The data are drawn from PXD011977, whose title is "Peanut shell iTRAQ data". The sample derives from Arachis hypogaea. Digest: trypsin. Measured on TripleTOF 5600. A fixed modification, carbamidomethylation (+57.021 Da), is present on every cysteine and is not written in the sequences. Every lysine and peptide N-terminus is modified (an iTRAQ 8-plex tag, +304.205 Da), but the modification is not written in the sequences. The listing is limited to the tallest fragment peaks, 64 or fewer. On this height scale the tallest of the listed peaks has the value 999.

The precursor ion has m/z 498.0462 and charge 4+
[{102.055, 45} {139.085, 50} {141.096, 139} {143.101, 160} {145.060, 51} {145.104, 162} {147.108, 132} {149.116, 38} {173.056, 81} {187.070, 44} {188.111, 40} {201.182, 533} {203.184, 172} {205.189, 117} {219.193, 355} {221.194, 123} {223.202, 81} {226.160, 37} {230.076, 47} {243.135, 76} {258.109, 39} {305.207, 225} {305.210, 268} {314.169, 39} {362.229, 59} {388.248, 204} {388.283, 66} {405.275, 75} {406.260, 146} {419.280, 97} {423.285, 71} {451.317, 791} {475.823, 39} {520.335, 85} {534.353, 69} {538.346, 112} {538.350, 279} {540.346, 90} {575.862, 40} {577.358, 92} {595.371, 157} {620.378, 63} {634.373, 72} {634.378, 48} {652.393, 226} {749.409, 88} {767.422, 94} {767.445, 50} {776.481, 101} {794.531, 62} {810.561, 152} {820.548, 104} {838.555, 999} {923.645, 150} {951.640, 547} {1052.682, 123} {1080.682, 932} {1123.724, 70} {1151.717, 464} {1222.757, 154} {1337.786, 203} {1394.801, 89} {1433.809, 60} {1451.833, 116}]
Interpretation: TKLEAADGGSK, very strong, 99%
Chemical formula: C65[13C]21H149N22[15N]3O27
Calculated mass: 1988.1670 Da
Precursor error: -5.7 ppm
Share of listed intensity explained: 65%
Cleavages seen: 10 of 10
Order taken from the database: none
Identified fragments:
838.555,b(2)
1080.682,b(4)
451.317,y(1)
951.640,b(3)
1151.717,b(5)
538.350,y(2)
305.210,whole tag
652.393,y(4)
1337.786,b(7)
595.371,y(3)
1222.757,b(6)
810.561,a(2)
923.645,a(3)
406.260,b(1)
1451.833,b(9)
820.548,b(2)-H2O
767.422,y(5)
577.358,y(3)-H2O
1394.801,b(8)
749.409,y(5)-H2O
520.335,y(2)-H2O
173.056,int. DG
243.135,int. LE
1123.724,a(5)
1433.809,b(9)-H2O
145.060,int. GS
634.378,y(4)-H2O
230.076,int. DGG
102.055,immonium E
187.070,int. AD
258.109,int. AAD
314.169,int. LEA
226.160,y(1)²⁺